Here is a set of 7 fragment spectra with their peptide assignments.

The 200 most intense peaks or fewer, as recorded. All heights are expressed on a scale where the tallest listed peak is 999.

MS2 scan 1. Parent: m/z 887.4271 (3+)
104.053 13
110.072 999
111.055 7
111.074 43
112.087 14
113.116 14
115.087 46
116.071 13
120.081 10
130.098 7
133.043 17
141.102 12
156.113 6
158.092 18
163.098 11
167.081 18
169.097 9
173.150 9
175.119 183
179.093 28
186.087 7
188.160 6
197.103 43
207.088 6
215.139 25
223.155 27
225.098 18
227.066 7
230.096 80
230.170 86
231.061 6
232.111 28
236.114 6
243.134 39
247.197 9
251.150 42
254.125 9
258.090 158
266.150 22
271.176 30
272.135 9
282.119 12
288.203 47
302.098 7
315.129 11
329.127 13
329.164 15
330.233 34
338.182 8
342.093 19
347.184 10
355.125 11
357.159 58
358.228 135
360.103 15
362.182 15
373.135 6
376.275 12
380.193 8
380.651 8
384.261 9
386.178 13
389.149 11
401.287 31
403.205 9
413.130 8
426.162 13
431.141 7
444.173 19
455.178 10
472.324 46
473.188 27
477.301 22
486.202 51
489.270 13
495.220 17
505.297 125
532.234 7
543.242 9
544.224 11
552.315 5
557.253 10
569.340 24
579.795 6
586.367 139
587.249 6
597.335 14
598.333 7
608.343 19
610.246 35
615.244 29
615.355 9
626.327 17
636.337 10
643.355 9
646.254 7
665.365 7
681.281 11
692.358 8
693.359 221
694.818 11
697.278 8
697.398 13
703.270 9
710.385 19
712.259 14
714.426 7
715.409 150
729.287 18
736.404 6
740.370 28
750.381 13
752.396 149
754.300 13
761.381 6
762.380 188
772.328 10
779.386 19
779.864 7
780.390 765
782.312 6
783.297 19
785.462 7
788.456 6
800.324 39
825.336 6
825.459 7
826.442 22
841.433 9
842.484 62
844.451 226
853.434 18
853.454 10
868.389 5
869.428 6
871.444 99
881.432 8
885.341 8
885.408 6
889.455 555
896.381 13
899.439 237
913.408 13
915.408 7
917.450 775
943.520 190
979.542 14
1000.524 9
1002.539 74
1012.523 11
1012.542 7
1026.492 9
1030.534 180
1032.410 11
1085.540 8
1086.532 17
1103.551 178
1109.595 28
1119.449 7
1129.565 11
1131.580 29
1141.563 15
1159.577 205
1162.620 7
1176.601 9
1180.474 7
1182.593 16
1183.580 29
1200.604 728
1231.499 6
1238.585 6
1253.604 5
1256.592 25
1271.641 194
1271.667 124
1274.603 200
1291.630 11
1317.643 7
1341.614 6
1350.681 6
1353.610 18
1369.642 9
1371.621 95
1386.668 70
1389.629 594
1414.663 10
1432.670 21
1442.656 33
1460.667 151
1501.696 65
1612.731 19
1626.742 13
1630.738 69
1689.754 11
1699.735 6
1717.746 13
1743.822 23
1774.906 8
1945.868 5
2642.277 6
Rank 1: [+229.1629]-QFMGSHLEDDAPC[+57.0215]VEENAIIR
Estimated confidence: secure, 99%
Precursor error: +0.8 ppm
Bonds covered: 20 of 20
Residues the ladder does not order: none
Fragment assignments: y1+ = 175.12; y2+ = 288.20; y3+ = 401.29; y4+ = 472.32; y5+ = 586.37; y6+ = 715.41; y7+ = 844.45; y8+ = 943.52; y9+ = 1103.55; y10+ = 1200.60; y11+ = 1271.64; y12+ = 1386.67; y13+ = 1501.70; y14+ = 1630.74; y15+ = 1743.82; b1+ = 358.23; b2+ = 505.30; b3+ = 636.34; b4+ = 693.36; b5+ = 780.39; b6+ = 917.45; b7+ = 1030.53; b8+ = 1159.58; b9+ = 1274.60; b10+ = 1389.63; b11+ = 1460.67; b13+ = 1717.75; b15+ = 1945.87; y1-NH3+ = 158.09; y2-NH3+ = 271.18; y3-NH3+ = 384.26; y5-NH3+ = 569.34; y6-H2O+ = 697.40; y7-H2O+ = 826.44; y9-H2O+ = 1085.54; y9-NH3+ = 1086.53; y10-H2O+ = 1182.59; y10-NH3+ = 1183.58; y12-NH3+ = 1369.64; y14-H2O+ = 1612.73; b5-H2O+ = 762.38; b6-H2O+ = 899.44; b7-H2O+ = 1012.52; b8-H2O+ = 1141.56; b9-H2O+ = 1256.59; b10-H2O+ = 1371.62; b11-H2O+ = 1442.66; b13-H2O+ = 1699.74; a1+ = 330.23; a2+ = 477.30; a3+ = 608.34; a4+ = 665.37; a5+ = 752.40; a6+ = 889.46; a7+ = 1002.54; a8+ = 1131.58; a11+ = 1432.67; a13+ = 1689.75; AP-CO internal = 141.10; AP internal = 169.10; NA internal = 186.09; SH-CO internal = 197.10; SH-H2O internal = 207.09; LE-CO internal = 215.14; HL-CO internal = 223.16; SH internal = 225.10; PC[+57.0215]-CO internal = 230.10; DD internal = 231.06; LE internal = 243.13; HL internal = 251.15; PC[+57.0215] internal = 258.09; GSH internal = 282.12; DDA internal = 302.10; ENA internal = 315.13; APC[+57.0215] internal = 329.13; SHL internal = 338.18; EDD-H2O internal = 342.09; EEN-H2O internal = 355.13; PC[+57.0215]V internal = 357.16; EDD internal = 360.10; HLE-H2O internal = 362.18; EEN internal = 373.14; HLE internal = 380.19; C[+57.0215]VE internal = 389.15; EDDA internal = 431.14; EENA internal = 444.17; LEDD internal = 473.19; PC[+57.0215]VE internal = 486.20; HLED internal = 495.22; PC[+57.0215]VEE internal = 615.24; PC[+57.0215]VEEN internal = 729.29; imm. M = 104.05; imm. H = 110.07; imm. R-NH3 = 112.09; imm. F = 120.08; imm. C(cam) = 133.04; cleaved tag = 230.17; imm. H M+1 = 111.07

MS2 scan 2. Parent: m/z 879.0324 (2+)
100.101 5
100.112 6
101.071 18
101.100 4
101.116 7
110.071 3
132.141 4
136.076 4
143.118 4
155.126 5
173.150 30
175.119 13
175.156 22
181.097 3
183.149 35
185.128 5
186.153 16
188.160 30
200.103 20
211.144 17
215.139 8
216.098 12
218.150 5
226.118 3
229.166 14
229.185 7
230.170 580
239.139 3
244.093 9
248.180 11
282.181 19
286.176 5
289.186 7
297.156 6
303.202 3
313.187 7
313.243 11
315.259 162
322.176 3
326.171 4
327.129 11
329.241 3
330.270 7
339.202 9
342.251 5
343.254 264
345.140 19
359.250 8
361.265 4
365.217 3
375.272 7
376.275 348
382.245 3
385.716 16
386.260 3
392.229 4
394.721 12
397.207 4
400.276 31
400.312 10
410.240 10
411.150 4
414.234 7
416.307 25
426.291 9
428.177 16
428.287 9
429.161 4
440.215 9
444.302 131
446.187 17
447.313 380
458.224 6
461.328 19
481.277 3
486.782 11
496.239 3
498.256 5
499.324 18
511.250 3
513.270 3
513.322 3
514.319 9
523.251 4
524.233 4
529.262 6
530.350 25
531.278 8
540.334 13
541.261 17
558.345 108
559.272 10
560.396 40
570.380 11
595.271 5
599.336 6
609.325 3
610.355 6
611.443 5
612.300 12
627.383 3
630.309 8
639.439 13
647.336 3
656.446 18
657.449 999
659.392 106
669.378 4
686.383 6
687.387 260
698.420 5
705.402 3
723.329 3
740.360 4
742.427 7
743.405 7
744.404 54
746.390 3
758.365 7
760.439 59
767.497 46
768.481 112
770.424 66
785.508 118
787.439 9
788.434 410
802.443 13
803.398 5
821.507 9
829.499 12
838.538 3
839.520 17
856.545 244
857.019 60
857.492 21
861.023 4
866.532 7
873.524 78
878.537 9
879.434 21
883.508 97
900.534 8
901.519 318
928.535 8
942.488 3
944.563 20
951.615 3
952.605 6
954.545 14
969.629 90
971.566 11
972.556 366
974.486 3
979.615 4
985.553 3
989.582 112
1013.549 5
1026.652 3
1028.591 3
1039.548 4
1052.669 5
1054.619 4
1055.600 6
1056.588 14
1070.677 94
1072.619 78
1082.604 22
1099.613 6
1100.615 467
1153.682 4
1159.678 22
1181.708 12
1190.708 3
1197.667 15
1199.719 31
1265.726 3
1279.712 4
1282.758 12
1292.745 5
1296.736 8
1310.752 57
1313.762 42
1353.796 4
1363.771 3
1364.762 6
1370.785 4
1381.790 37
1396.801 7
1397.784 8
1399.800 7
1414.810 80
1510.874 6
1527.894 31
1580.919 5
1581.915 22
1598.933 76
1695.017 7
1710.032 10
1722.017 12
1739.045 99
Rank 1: [+229.1629]-LTNETIAQPIAK[+229.1629]
Estimated confidence: secure, 99%
Precursor error: +0.1 ppm
Bonds covered: 11 of 11
Residues the ladder does not order: none
Fragment assignments: y1+ = 376.28; y2+ = 447.31; y3+ = 560.40; y4+ = 657.45; y5+ = 785.51; y6+ = 856.55; y7+ = 969.63; y8+ = 1070.68; y9+ = 1199.72; y10+ = 1313.76; y11+ = 1414.81; b1+ = 343.25; b2+ = 444.30; b3+ = 558.35; b4+ = 687.39; b5+ = 788.43; b6+ = 901.52; b7+ = 972.56; b8+ = 1100.62; b9+ = 1197.67; b10+ = 1310.75; b11+ = 1381.79; y1-NH3+ = 359.25; y4-H2O+ = 639.44; y5-NH3+ = 768.48; y6-NH3+ = 839.52; y7-NH3+ = 952.61; y8-H2O+ = 1052.67; y9-H2O+ = 1181.71; y10-NH3+ = 1296.74; y11-H2O+ = 1396.80; y11-NH3+ = 1397.78; b2-H2O+ = 426.29; b3-H2O+ = 540.33; b4-H2O+ = 669.38; b5-H2O+ = 770.42; b6-H2O+ = 883.51; b7-H2O+ = 954.55; b8-H2O+ = 1082.60; b10-H2O+ = 1292.75; b11-H2O+ = 1363.77; b11-NH3+ = 1364.76; a1+ = 315.26; a2+ = 416.31; a3+ = 530.35; a4+ = 659.39; a5+ = 760.44; a6+ = 873.52; a7+ = 944.56; a8+ = 1072.62; a10+ = 1282.76; a11+ = 1353.80; PI-CO internal = 183.15; IA internal = 185.13; AQ internal = 200.10; PI internal = 211.14; TI internal = 215.14; TN internal = 216.10; QP internal = 226.12; NE internal = 244.09; PIA internal = 282.18; TIA internal = 286.18; AQP internal = 297.16; IAQ internal = 313.19; TNE-H2O internal = 327.13; QPI internal = 339.20; TNE internal = 345.14; IAQP internal = 410.24; TIAQ internal = 414.23; TNET internal = 446.19; NETI internal = 458.22; imm. Q = 101.07; cleaved tag = 230.17

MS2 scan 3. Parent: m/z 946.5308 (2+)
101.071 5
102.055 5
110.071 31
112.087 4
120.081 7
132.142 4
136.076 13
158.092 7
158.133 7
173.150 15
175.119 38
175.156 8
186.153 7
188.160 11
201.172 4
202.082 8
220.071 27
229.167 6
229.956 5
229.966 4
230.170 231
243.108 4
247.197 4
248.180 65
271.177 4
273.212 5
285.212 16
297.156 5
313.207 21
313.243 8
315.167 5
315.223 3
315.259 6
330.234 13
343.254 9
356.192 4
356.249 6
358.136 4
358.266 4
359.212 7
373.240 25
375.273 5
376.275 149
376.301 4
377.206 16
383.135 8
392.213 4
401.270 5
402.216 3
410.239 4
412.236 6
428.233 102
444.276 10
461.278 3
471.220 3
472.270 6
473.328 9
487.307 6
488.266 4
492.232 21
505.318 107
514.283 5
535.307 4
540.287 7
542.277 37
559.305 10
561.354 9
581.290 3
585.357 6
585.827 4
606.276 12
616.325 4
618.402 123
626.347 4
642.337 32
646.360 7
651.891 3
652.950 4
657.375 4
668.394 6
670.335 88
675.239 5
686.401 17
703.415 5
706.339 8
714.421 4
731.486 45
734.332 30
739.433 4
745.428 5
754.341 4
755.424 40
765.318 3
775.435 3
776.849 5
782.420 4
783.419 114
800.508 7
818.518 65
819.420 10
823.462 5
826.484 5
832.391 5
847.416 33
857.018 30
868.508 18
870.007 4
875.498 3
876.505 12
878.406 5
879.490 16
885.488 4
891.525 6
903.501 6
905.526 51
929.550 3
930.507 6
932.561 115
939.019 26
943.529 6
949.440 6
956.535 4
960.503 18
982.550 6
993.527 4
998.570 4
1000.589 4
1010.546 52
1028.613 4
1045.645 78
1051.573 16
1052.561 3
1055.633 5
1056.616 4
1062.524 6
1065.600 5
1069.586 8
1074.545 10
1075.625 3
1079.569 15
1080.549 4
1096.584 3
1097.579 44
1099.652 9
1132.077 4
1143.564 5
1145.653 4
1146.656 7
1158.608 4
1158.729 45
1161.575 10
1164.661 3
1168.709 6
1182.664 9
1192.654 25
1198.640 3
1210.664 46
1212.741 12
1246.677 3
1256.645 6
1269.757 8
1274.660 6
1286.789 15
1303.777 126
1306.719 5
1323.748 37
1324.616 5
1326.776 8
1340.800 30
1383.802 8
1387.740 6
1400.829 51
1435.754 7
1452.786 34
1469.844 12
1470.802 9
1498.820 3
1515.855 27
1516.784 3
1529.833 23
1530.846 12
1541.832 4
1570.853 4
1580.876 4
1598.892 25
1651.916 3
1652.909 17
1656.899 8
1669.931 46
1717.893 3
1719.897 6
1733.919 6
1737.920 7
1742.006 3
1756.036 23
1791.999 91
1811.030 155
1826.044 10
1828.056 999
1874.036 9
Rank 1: [+229.1629]-M[+15.9949]DNQLINSIIEK[+229.1629]
Estimated confidence: secure, 99%
Precursor error: -1.1 ppm
Bonds covered: 11 of 11
Residues the ladder does not order: none
Fragment assignments: y1+ = 376.28; y2+ = 505.32; y3+ = 618.40; y4+ = 731.49; y5+ = 818.52; y6+ = 932.56; y7+ = 1045.65; y8+ = 1158.73; y9+ = 1286.79; y10+ = 1400.83; y11+ = 1515.86; b1+ = 377.21; b2+ = 492.23; b3+ = 606.28; b4+ = 734.33; b5+ = 847.42; b6+ = 960.50; b7+ = 1074.55; b8+ = 1161.58; b9+ = 1274.66; b10+ = 1387.74; b11+ = 1516.78; y1-H2O+ = 358.27; y2-H2O+ = 487.31; y5-H2O+ = 800.51; y7-NH3+ = 1028.61; y9-NH3+ = 1269.76; y10-NH3+ = 1383.80; y11-NH3+ = 1498.82; b2-CH4SO+ = 428.23; b3-CH4SO+ = 542.28; b4-CH4SO+ = 670.34; b5-CH4SO+ = 783.42; b7-CH4SO+ = 1010.55; b8-CH4SO+ = 1097.58; b8-H2O+ = 1143.56; b9-CH4SO+ = 1210.66; b9-H2O+ = 1256.65; b10-CH4SO+ = 1323.75; b11-CH4SO+ = 1452.79; a4+ = 706.34; a5+ = 819.42; INS-H2O internal = 297.16; INS internal = 315.17; NQL internal = 356.19; DNQ internal = 358.14; DNQL internal = 471.22; imm. Q = 101.07; imm. E = 102.06; cleaved tag = 230.17

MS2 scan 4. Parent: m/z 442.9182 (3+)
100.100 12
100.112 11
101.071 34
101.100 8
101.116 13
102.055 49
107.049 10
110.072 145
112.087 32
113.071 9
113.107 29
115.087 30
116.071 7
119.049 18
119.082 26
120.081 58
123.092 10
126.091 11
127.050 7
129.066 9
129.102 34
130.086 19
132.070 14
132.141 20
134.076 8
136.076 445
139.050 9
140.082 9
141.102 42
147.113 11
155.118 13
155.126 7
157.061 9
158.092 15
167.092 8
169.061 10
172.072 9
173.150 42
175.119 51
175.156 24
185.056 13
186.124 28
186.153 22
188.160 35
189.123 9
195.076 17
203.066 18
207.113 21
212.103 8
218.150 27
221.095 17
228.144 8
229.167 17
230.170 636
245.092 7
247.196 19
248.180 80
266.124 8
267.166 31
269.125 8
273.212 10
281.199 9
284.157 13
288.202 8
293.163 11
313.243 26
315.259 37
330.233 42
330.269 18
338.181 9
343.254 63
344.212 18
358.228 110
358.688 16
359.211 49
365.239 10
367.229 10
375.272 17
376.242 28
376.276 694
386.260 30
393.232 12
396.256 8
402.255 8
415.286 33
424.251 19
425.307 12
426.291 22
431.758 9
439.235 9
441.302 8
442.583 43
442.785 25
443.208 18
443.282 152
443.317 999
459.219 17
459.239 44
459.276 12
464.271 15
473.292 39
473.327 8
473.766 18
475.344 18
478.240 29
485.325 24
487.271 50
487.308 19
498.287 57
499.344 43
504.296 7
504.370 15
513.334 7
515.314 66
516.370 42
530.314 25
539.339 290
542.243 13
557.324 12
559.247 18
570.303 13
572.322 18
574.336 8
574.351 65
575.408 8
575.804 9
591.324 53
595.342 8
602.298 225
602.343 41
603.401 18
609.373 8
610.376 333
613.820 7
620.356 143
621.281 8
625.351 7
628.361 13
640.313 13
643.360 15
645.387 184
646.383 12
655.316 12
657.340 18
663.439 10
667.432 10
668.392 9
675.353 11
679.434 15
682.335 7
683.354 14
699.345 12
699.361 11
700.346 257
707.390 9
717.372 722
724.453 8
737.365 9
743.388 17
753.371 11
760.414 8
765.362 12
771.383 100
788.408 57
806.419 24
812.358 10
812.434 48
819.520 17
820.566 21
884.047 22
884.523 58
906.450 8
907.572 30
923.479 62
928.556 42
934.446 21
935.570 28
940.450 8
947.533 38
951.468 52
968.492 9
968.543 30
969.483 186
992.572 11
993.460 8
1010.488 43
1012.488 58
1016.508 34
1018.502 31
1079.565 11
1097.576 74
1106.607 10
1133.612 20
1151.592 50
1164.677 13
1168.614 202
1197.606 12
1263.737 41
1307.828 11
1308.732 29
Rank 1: [+229.1629]-ERSDAYK[+229.1629]
Estimated confidence: secure, 99%
Precursor error: -1.3 ppm
Bonds covered: 6 of 6
Residues the ladder does not order: none
Fragment assignments: y1+ = 376.28; y2+ = 539.34; y3+ = 610.38; y5+ = 812.43; y6+ = 968.54; b1+ = 359.21; b2+ = 515.31; b3+ = 602.34; b4+ = 717.37; b5+ = 788.41; b6+ = 951.47; y4-H2O+ = 707.39; b2-NH3+ = 498.29; b3-NH3++ = 293.16; b4-H2O+ = 699.36; b4-NH3+ = 700.35; b5-NH3+ = 771.38; b6-NH3+ = 934.45; a3+ = 574.35; a5+ = 760.41; a6+ = 923.48; SD-H2O internal = 185.06; SD internal = 203.07; imm. E = 102.06; imm. R-NH3 = 112.09; imm. Y = 136.08; cleaved tag = 230.17

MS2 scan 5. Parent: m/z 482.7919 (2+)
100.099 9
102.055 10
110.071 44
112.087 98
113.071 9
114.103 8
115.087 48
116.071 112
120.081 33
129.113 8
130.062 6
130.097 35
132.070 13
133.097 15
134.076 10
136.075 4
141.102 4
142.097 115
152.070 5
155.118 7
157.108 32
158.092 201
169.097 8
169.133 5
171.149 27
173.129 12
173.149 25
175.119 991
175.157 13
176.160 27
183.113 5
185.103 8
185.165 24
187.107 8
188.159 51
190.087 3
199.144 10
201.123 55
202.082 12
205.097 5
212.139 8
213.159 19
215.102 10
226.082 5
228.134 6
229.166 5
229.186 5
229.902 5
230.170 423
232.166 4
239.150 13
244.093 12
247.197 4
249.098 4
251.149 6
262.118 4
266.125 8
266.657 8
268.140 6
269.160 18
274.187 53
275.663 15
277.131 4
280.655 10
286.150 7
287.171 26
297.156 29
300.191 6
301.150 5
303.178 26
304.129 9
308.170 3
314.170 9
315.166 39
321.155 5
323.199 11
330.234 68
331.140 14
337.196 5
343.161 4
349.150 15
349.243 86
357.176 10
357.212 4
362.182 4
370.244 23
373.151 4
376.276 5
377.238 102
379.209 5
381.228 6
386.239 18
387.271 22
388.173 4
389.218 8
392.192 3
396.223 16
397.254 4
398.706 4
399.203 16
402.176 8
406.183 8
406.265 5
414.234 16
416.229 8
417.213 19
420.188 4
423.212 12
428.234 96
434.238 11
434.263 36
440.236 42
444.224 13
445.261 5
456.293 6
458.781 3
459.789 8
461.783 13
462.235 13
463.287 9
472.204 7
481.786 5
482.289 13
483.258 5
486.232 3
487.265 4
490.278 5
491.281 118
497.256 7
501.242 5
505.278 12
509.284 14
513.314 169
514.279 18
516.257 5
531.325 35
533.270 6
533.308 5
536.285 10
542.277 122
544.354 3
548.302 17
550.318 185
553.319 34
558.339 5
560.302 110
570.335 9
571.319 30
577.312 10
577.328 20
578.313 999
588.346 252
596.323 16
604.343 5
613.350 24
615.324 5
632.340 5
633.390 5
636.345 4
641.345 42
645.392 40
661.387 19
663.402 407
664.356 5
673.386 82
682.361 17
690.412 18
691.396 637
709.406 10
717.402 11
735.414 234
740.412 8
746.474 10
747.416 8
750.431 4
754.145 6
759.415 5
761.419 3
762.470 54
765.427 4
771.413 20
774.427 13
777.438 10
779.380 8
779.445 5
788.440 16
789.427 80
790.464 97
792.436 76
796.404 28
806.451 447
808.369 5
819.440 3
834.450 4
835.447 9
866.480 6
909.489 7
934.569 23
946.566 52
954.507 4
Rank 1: [+229.1629]-FGGSIVR
Estimated confidence: secure, 99%
Precursor error: -1.3 ppm
Bonds covered: 6 of 6
Residues the ladder does not order: none
Fragment assignments: y1+ = 175.12; y2+ = 274.19; y3+ = 387.27; y5+ = 531.33; y6+ = 588.35; b1+ = 377.24; b2+ = 434.26; b3+ = 491.28; b4+ = 578.31; b5+ = 691.40; b6+ = 790.46; y1-H2O+ = 157.11; y1-NH3+ = 158.09; y3-NH3+ = 370.24; y4-H2O+ = 456.29; y5-H2O+ = 513.31; y6-H2O+ = 570.34; y6-NH3+ = 571.32; b4-H2O+ = 560.30; b5-H2O+ = 673.39; a1+ = 349.24; a2+ = 406.27; a3+ = 463.29; a4+ = 550.32; a5+ = 663.40; a6+ = 762.47; SI-CO internal = 173.13; SI-H2O internal = 183.11; IV-CO internal = 185.17; SI internal = 201.12; GGS internal = 202.08; IV internal = 213.16; SIV internal = 300.19; GGSI internal = 315.17; GSIV internal = 357.21; imm. R-NH3 = 112.09; imm. F = 120.08; imm. R = 129.11; cleaved tag = 230.17

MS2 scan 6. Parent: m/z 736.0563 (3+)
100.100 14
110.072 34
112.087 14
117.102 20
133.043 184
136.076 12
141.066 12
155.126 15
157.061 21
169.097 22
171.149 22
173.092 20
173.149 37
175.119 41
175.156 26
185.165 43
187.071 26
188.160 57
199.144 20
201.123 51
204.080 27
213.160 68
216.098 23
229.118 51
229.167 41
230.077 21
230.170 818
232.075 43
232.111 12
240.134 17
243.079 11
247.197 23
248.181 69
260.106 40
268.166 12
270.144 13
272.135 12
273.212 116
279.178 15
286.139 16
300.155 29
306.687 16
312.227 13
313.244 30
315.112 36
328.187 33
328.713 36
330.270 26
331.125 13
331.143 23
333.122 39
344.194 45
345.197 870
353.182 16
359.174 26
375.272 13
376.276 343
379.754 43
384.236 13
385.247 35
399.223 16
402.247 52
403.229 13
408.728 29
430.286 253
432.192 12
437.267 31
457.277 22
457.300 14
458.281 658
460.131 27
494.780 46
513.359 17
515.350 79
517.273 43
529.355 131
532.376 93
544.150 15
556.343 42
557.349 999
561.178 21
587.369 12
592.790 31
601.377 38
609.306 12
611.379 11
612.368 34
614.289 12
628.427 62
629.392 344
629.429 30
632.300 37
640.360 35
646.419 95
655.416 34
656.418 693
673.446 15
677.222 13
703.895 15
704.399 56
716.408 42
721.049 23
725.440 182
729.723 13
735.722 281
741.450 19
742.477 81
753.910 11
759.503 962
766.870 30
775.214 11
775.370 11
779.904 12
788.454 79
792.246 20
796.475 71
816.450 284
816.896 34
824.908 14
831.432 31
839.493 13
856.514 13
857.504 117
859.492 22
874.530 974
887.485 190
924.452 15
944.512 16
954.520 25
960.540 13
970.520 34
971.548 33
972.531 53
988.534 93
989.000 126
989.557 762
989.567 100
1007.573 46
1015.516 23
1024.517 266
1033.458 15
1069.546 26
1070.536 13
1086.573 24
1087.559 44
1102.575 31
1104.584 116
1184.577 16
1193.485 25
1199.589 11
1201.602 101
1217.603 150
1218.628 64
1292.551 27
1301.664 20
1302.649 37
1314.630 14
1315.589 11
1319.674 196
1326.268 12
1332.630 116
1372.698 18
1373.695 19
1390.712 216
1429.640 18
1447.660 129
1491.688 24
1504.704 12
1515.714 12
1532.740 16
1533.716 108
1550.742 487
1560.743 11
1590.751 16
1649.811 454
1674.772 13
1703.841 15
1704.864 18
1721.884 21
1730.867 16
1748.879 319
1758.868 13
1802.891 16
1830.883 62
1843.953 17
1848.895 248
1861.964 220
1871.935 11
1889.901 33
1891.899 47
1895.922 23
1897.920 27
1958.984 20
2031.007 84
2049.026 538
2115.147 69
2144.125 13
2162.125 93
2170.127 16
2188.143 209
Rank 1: [+229.1629]-DIVVC[+57.0215]ATNDDDINRK[+229.1629]
Estimated confidence: secure, 99%
Precursor error: +0.2 ppm
Bonds covered: 14 of 14
Residues the ladder does not order: none
Fragment assignments: y1+ = 376.28; y2+ = 532.38; y3+ = 646.42; y4+ = 759.50; y5+ = 874.53; y6+ = 989.56; y7+ = 1104.58; y8+ = 1218.63; y9+ = 1319.67; y10+ = 1390.71; y11+ = 1550.74; y12+ = 1649.81; y13+ = 1748.88; y14+ = 1861.96; b1+ = 345.20; b2+ = 458.28; b3+ = 557.35; b4+ = 656.42; b5+ = 816.45; b6+ = 887.49; b7+ = 988.53; b8+ = 1102.58; b9+ = 1217.60; b10+ = 1332.63; b11+ = 1447.66; b12+ = 1560.74; b13+ = 1674.77; b14+ = 1830.88; y2-NH3+ = 515.35; y3-NH3+ = 629.39; y4-NH3+ = 742.48; y5-H2O+ = 856.51; y5-NH3+ = 857.50; y6-H2O+ = 971.55; y6-NH3+ = 972.53; y7-H2O+ = 1086.57; y7-NH3+ = 1087.56; y8-NH3+ = 1201.60; y9-H2O+ = 1301.66; y9-NH3+ = 1302.65; y10-H2O+ = 1372.70; y10-NH3+ = 1373.70; y11-H2O+ = 1532.74; y11-NH3+ = 1533.72; y11-H2O++ = 766.87; y12-NH3++ = 816.90; y13-H2O+ = 1730.87; y14-H2O+ = 1843.95; b7-H2O+ = 970.52; b9-H2O+ = 1199.59; b10-H2O+ = 1314.63; b11-H2O+ = 1429.64; a2+ = 430.29; a3+ = 529.36; a4+ = 628.43; a5+ = 788.45; a6+ = 859.49; a7+ = 960.54; a14+ = 1802.89; VV-CO internal = 171.15; AT internal = 173.09; IV-CO internal = 185.17; VV internal = 199.14; DI-CO internal = 201.12; C[+57.0215]A-CO internal = 204.08; IV internal = 213.16; TN internal = 216.10; DI internal = 229.12; ND internal = 230.08; C[+57.0215]A internal = 232.08; VC[+57.0215]-CO internal = 232.11; VC[+57.0215] internal = 260.11; IVV internal = 312.23; C[+57.0215]AT-H2O internal = 315.11; TND internal = 331.13; VC[+57.0215]A internal = 331.14; C[+57.0215]AT internal = 333.12; VVC[+57.0215] internal = 359.17; INR internal = 384.24; VC[+57.0215]AT internal = 432.19; NDDD internal = 460.13; imm. R-NH3 = 112.09; imm. C(cam) = 133.04; cleaved tag = 230.17; a4+ M+1 = 629.43

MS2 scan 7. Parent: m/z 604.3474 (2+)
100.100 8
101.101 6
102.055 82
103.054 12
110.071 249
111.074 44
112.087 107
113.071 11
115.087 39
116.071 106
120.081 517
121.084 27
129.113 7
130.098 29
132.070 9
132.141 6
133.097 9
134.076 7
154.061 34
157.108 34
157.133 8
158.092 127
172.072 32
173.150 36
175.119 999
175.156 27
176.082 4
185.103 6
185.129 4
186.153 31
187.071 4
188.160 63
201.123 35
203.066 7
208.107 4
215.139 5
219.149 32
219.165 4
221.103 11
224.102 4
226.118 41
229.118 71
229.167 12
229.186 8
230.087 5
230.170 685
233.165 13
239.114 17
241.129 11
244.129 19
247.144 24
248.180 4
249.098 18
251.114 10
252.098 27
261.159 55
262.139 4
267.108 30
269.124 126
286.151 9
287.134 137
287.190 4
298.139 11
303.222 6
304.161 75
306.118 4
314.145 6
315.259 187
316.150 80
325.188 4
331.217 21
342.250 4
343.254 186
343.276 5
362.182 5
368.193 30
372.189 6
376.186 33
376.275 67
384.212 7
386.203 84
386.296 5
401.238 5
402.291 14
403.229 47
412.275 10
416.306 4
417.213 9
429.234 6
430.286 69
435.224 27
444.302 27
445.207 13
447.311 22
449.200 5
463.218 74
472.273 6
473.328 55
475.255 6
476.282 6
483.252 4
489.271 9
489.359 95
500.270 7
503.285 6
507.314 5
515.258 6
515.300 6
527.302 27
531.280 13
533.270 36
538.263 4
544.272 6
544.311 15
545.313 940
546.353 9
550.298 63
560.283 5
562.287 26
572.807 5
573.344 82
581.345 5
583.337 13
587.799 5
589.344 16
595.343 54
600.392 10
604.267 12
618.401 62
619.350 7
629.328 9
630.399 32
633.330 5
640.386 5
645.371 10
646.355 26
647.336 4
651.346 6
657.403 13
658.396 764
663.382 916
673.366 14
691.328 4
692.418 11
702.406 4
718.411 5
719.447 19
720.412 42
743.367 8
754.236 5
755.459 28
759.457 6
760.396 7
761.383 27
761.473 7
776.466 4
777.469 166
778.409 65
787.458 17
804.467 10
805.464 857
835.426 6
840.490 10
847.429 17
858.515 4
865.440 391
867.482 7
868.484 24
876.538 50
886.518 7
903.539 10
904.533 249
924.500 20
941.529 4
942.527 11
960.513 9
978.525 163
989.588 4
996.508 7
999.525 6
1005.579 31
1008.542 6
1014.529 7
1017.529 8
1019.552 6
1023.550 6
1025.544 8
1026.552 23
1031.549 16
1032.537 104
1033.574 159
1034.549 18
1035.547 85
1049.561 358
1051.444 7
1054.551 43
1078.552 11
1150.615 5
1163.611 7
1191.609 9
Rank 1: [+229.1629]-ISDLFVER
Estimated confidence: secure, 99%
Precursor error: -0.7 ppm
Bonds covered: 7 of 7
Residues the ladder does not order: none
Fragment assignments: y1+ = 175.12; y2+ = 304.16; y3+ = 403.23; y4+ = 550.30; y5+ = 663.38; y6+ = 778.41; y7+ = 865.44; b1+ = 343.25; b2+ = 430.29; b3+ = 545.31; b4+ = 658.40; b5+ = 805.46; b6+ = 904.53; b7+ = 1033.57; y1-H2O+ = 157.11; y1-NH3+ = 158.09; y2-H2O+ = 286.15; y2-NH3+ = 287.13; y3-NH3+ = 386.20; y4-NH3+ = 533.27; y5-H2O+ = 645.37; y5-NH3+ = 646.36; y6-H2O+ = 760.40; y6-NH3+ = 761.38; y7-H2O+ = 847.43; b2-H2O+ = 412.28; b3-H2O+ = 527.30; b4-H2O+ = 640.39; b5-H2O+ = 787.46; b6-H2O+ = 886.52; a1+ = 315.26; a2+ = 402.29; a4+ = 630.40; a5+ = 777.47; a6+ = 876.54; a7+ = 1005.58; precursor-H2O++ = 595.34; DL-CO internal = 201.12; SD internal = 203.07; FV-CO internal = 219.15; DL internal = 229.12; LF-CO internal = 233.17; FV internal = 247.14; LF internal = 261.16; SDL-H2O internal = 298.14; SDL internal = 316.15; DLF internal = 376.19; SDLF internal = 463.22; DLFV internal = 475.26; LFVE internal = 489.27; imm. E = 102.06; imm. R-NH3 = 112.09; imm. F = 120.08; imm. R = 129.11; cleaved tag = 230.17; imm. F M+1 = 121.08

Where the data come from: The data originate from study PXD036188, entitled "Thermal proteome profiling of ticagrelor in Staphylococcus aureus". The biological source of the sample is Staphylococcus aureus. enzyme=trypsin. Spectrometer: Q Exactive.